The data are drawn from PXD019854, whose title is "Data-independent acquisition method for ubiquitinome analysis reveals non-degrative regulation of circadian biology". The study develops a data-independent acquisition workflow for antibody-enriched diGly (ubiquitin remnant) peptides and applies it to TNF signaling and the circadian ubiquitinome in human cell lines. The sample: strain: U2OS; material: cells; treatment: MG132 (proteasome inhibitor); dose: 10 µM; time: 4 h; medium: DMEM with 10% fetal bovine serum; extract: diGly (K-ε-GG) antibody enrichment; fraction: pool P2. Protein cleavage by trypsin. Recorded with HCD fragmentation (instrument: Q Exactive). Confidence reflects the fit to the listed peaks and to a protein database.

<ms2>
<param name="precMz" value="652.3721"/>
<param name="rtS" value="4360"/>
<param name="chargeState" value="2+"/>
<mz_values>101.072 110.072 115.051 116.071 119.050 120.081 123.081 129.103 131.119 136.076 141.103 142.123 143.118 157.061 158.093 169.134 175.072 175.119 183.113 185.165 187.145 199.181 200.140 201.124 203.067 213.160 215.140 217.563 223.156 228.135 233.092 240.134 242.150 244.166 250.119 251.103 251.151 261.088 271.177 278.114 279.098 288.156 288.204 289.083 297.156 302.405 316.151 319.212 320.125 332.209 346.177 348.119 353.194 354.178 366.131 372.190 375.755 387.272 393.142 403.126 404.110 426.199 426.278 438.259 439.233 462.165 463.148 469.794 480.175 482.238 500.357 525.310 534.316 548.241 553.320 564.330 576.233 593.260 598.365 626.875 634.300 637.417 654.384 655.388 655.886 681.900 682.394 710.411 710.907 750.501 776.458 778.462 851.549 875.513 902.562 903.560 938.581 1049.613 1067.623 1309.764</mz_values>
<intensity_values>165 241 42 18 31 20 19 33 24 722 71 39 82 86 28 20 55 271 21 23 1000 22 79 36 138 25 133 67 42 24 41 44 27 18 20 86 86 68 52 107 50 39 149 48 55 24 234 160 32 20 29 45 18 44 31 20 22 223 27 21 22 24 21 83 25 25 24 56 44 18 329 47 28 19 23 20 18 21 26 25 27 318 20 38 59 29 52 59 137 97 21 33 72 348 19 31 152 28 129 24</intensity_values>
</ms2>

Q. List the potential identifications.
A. SDLIPTIK(gg)FR
Confidence in the match: 95%

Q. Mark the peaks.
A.
- 120.081: immonium F
- 158.093: y1-NH3
- 175.072: a2
- 175.119: y1
- 203.067: b2
- 288.156: a3
- 316.151: b3
- 438.259: y6++
- 564.330: y3
- 778.462: y5
- 875.513: y6

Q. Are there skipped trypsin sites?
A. None.

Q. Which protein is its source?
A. DNA replication complex GINS protein PSF1 (GINS1, Q14691), residues 56 to 65.

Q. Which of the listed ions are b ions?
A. b2 and b3.

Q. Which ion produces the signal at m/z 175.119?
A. The signal at m/z 175.119 corresponds to y1, namely the last residue (R), charge 1+.